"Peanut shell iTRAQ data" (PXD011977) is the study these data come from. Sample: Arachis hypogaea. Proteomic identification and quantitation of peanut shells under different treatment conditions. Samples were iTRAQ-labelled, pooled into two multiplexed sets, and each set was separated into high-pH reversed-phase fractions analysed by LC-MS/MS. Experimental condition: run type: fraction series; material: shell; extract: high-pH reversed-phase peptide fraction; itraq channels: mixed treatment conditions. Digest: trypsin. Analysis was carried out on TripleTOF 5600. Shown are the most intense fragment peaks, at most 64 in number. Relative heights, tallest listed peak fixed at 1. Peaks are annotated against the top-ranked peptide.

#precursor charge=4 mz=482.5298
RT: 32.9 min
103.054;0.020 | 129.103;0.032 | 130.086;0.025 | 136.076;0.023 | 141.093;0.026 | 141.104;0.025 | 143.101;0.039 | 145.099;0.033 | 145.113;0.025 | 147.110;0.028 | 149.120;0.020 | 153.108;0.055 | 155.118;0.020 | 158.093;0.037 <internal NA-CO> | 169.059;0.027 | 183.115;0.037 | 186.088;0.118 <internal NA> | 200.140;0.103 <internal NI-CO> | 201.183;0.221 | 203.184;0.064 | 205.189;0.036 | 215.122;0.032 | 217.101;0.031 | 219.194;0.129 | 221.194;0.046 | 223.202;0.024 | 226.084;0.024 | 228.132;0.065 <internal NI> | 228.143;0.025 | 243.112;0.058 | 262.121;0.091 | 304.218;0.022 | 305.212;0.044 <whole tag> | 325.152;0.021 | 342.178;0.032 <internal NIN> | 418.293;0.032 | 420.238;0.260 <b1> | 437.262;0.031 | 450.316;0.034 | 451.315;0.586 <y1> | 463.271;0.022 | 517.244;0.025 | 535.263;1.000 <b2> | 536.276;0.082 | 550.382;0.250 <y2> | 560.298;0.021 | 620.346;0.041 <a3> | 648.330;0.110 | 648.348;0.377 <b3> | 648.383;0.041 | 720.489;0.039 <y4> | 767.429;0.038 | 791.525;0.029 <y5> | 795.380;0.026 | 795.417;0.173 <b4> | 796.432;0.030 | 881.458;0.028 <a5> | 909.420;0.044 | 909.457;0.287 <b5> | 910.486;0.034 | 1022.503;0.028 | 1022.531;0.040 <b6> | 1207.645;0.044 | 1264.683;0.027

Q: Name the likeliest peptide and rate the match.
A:
1. [+304.2054]-DDLFNINAGIVK[+304.2054] (0.99)

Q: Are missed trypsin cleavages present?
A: No.

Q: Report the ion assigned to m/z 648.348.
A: Assignment for m/z 648.348: b3, i.e. the first 3 residues (DDL), charge 1+.